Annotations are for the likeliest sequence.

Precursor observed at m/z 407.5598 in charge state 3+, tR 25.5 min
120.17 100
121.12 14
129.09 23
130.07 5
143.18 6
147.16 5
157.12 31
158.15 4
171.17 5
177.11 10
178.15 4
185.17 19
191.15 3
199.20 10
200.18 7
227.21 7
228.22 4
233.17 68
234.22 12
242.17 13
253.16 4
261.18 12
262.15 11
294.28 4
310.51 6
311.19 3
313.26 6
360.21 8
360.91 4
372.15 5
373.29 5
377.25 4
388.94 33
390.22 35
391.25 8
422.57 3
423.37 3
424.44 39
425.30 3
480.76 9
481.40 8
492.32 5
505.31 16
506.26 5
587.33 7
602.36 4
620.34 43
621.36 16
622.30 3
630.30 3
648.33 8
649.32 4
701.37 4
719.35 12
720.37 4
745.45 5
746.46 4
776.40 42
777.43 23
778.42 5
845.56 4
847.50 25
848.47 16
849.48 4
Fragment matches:
147.16  y1 +K
390.22  y3 +SR
505.31  y4 +D
620.34  y5 +D
719.35  y6 +V
360.21  y6^2
776.40  y7 +G
388.94  y7^2
847.50  y8 +A
424.44  y8^2
480.76  y9^2 +L
261.18  b2 +FI
129.09  y1-H2O
602.36  y5-H2O
701.37  y6-H2O
233.17  a2
120.17  imm. F
391.25  y3+i
506.26  y4+i
621.36  y5+i
720.37  y6+i
777.43  y7+i
848.47  y8+i
Assignment: FILAGVDDSRK
ID confidence: 0.99
Modified residues: none; Chemical formula: C54H89N15O17; Theoretical neutral mass: 1219.6561 Da; Matched intensity: 67%; Backbone bonds with an ion: 8 of 10; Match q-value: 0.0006; Organism: Ruminiclostridium cellulolyticum; Measured neutral mass: 1219.658 Da

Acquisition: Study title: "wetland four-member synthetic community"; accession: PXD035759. Conditions of this sample: organism: Ruminiclostridium cellulolyticum + Desulfovibrio vulgaris + Methanospirillum hungatei + Methanosaeta concilii; strain: H10 + Hildenborough + JF-1 + GP6; material: cells (quad-culture cell pellet); medium: modified VM medium with 10 g/L cellulose. The proteins underwent trypsin digestion. Data were collected with HCD fragmentation on LTQ Orbitrap Elite. Low-resolution MS/MS; allow 0.5 m/z on fragment masses.